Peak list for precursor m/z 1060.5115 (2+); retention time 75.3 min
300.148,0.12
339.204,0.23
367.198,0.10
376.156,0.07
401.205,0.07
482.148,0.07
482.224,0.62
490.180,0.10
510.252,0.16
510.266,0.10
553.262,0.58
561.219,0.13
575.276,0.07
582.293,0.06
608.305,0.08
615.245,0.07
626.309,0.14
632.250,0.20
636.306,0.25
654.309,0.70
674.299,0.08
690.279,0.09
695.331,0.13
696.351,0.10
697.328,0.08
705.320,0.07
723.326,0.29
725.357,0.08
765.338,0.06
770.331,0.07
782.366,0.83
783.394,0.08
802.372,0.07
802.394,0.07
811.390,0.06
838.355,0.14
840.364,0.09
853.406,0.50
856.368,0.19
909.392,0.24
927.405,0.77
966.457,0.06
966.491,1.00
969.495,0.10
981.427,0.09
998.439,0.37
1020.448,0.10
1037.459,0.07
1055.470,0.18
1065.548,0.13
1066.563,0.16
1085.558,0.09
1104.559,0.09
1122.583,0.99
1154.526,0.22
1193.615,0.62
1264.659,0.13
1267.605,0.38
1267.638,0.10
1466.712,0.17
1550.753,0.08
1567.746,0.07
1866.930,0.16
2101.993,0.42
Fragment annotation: {"510.252": "y4", "695.331": "y6 +NA", "782.366": "y7 +S", "853.406": "y8 +A", "966.491": "y9 +L", "1065.548": "y10 +V", "1122.583": "y11 +G", "1193.615": "y12 +A", "1264.659": "y13 +A", "1466.712": "y15 +SD", "1567.746": "y16 +T", "1866.930": "y19 +IDA", "367.198": "b4", "482.224": "b5 +D", "553.262": "b6 +A", "654.309": "b7 +T", "856.368": "b9 +SD", "927.405": "b10 +A", "998.439": "b11 +A", "1055.470": "b12 +G", "1154.526": "b13 +V", "1267.605": "b14 +L", "765.338": "y7-NH3", "1104.559": "y11-H2O", "725.357": "y15-NH3^2", "1550.753": "y16-NH3", "811.390": "y17-NH3^2", "636.306": "b7-H2O", "723.326": "b8-H2O", "838.355": "b9-H2O", "909.392": "b10-H2O", "981.427": "b11-NH3", "1037.459": "b12-H2O", "339.204": "a4", "401.205": "int(IDAT)"}
Proposed sequence: [-17.0265]-QAAIDATSDAAGVLASNADTFK
Estimated probability: 0.99
Molecular formula: C90H142N24O35
Calculated monoisotopic mass: 2119.0069 Da
Cleavages seen: 14 of 21
Protein match: Starch-binding associating with outer membrane (SAMN05444388_11435, A0A1M5UL23)
Residues: 218-239
Protein's organism: Flavobacterium johnsoniae
Precursor neutral mass: 2119.008 Da
Residues the ladder does not order: Q1-A3, S8-D9, N17-A18, D19-K22

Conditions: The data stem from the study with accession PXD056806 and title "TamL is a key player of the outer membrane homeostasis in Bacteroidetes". The sample under study is from Flavobacterium johnsoniae. Sample conditions: medium: CYE medium. Digestion was done with trypsin. Tandem mass spectra were obtained on timsTOF Pro.